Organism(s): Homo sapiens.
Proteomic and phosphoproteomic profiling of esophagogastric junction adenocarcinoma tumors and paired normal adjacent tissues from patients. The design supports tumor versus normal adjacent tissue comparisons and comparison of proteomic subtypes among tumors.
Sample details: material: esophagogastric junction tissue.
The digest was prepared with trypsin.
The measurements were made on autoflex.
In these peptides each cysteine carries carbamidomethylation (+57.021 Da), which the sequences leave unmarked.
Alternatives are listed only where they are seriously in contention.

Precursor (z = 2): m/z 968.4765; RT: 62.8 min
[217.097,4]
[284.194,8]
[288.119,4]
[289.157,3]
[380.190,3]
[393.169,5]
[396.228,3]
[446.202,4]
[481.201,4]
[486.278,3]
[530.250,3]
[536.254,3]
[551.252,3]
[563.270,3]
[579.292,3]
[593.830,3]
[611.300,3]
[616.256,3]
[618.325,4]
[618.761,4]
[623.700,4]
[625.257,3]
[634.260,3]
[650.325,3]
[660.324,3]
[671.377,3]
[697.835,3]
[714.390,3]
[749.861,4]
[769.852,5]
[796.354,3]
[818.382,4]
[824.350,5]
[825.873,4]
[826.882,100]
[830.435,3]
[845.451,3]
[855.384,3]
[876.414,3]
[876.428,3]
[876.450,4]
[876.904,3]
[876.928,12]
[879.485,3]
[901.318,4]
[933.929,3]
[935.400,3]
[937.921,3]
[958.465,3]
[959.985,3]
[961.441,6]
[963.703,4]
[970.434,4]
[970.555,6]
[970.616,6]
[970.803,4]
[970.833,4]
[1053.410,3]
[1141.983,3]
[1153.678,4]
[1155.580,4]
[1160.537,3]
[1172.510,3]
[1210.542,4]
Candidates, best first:
1. LAVPGPDGGGGTGPWWAAGGR | tentative
Observed mass: 1934.938 Da
Interpreted peaks:
284.194 b_3
289.157 y_3
481.201 int(PGPDGG)
769.852 y_17-NH3 2+
818.382 y_18-NH3 2+
826.882 y_18 2+
876.414 y_19 2+